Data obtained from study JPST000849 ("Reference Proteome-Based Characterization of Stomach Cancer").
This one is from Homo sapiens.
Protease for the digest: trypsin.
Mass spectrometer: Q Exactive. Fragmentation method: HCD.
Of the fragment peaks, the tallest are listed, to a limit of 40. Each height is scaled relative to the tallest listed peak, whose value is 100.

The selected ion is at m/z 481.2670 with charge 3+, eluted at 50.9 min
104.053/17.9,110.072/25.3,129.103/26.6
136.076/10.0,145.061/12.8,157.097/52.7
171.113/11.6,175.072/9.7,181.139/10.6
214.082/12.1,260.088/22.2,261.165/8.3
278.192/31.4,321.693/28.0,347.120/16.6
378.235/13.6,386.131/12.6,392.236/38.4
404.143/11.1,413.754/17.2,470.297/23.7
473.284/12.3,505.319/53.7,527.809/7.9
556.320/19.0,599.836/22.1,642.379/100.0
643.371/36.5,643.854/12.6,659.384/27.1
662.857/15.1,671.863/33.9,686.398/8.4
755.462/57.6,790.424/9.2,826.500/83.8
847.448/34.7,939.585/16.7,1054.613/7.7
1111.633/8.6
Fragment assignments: 642.379 is y5, 826.500 is y7, 755.462 is y6, 505.319 is y4, 157.097 is b2, 392.236 is y3, 671.863 is y13 2+, 278.192 is y2, 321.693 is y5 2+, 129.103 is a2, 110.072 is immonium H, 470.297 is y8 2+, 260.088 is int. SGD, 599.836 is y11 2+, 556.320 is y10 2+, 413.754 is y7 2+, 939.585 is y8, 347.120 is int. SSGD, 662.857 is y13-H2O 2+, 378.235 is y6 2+, 145.061 is int. GS, 181.139 is y1, 175.072 is int. SS, 1111.633 is y10, 261.165 is y2-NH3, 527.809 is y9 2+, 1054.613 is y9
Ranking:
#1 VGSSGDIALHINPR(+6)	near certain, 99%
PTMs: a heavy SILAC label on R14 | Calculated monoisotopic mass: 1440.7781 Da | Error: +0.8 ppm | Backbone bonds with an ion: 13 of 13 | Protein's organism: Homo sapiens | Neutral mass: 1440.779 Da | Stretches of unproven order: none